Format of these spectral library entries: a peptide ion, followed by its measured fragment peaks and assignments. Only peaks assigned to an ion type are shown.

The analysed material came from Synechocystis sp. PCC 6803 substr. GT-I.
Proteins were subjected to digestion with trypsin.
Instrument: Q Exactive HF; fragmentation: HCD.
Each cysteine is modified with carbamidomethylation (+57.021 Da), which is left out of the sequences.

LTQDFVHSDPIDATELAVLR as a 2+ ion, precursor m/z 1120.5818
175.119 (173) <y1+>,
215.139 (49) <b2+>,
244.093 (60) <int. QD>,
340.125 (87) <int. HSD>,
345.141 (42) <int. TQD>,
387.273 (41) <y3+>,
391.162 (44) <int. QDF>,
458.224 (101) <b4+>,
458.310 (48) <y4+>,
492.210 (44) <int. TQDF>,
571.391 (68) <y5+>,
577.301 (85) <a5+>,
587.281 (70) <b5-H2O+>,
605.293 (124) <b5+>,
676.369 (42) <a6+>,
686.350 (77) <b6-H2O+>,
704.362 (101) <b6+>,
759.900 (84) <y14-H2O++>,
768.905 (276) <y14++>,
801.484 (68) <y7+>,
813.429 (104) <a7+>,
818.438 (44) <y15++>,
841.421 (266) <b7+>,
872.520 (335) <y8+>,
891.974 (93) <y16++>,
928.451 (141) <b8+>,
949.490 (49) <y17++>,
987.552 (98) <y9+>,
1005.001 (75) <y18-NH3++>,
1013.519 (54) <y18++>,
1025.462 (65) <b9-H2O+>,
1043.480 (402) <b9+>,
1064.047 (65) <y19++>,
1111.578 (297) <parent-H2O++>,
1197.685 (999) <y11+>,
1312.712 (306) <y12+>,
1368.647 (120) <b12+>,
1399.746 (581) <y13+>,
1536.803 (663) <y14+>,
1635.874 (134) <y15+>
Reliability: 99%

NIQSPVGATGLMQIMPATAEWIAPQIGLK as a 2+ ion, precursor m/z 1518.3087
228.135 (113) <b2+>,
317.219 (115) <y3+>,
356.193 (153) <b3+>,
412.220 (105) <int. QSPV>,
443.225 (143) <b4+>,
639.341 (188) <b6+>,
655.415 (999) <y6+>,
726.450 (589) <y7+>,
839.538 (145) <y8+>,
1025.615 (163) <y9+>,
1038.552 (103) <b11+>,
1154.661 (103) <y10+>,
1393.721 (95) <b14-NH3+>,
1410.737 (133) <b14+>,
1494.833 (851) <y14+>,
1495.839 (886) <y14+ 13C>,
1625.874 (455) <y15+>,
1738.938 (175) <y16+>,
1867.010 (139) <y17+>,
1998.049 (162) <y18+>,
1999.063 (238) <y18+ 13C>,
2397.261 (118) <y23+>
Reliability: 99%